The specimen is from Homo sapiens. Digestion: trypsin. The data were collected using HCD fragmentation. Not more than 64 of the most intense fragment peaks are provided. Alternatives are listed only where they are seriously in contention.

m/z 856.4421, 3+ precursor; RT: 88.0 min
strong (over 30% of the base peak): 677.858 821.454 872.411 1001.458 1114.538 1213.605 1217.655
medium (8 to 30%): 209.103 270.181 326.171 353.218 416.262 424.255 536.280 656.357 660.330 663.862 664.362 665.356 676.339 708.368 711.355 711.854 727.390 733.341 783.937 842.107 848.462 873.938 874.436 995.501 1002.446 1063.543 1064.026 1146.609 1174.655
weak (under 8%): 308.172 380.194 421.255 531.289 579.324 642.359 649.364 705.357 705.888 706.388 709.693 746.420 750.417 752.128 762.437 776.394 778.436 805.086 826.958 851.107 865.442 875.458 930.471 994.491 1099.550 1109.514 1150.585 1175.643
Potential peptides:
1. [Carbamyl]-LLTAHELPLDAHVLEPDEDLQR: 0.99
PTMs: carbamylation on the N-terminus; Calculated monoisotopic mass: 2566.3027 Da; Matched intensity: 67%; Residues whose order the peaks leave open: L1-L2, T3-H5, P8-D10, P16-D17, L20-R22
Marked peaks:
y(7): 872.41
y(9): 1114.54
b(12)++: 677.86
b(11): 1217.66
y(10): 1213.61
y(8): 1001.46
b(7): 821.45
y(3): 416.26
b(13)++: 727.39
y(5): 660.33
b(10): 1146.61
b(3)-H2O: 353.22
b(6): 708.37
b(4)-H2O: 424.26
b(15)++: 848.46
b(2): 270.18
int. AH: 209.10
y(12)++ 13C: 711.85
y(12)++: 711.36
int. PLD: 326.17
b(14)++: 783.94
y(15)++: 873.94
b(5): 579.32
int. AHV: 308.17
int. HEL: 380.19
y(16)++: 930.47
int. AHVL: 421.26
y(4): 531.29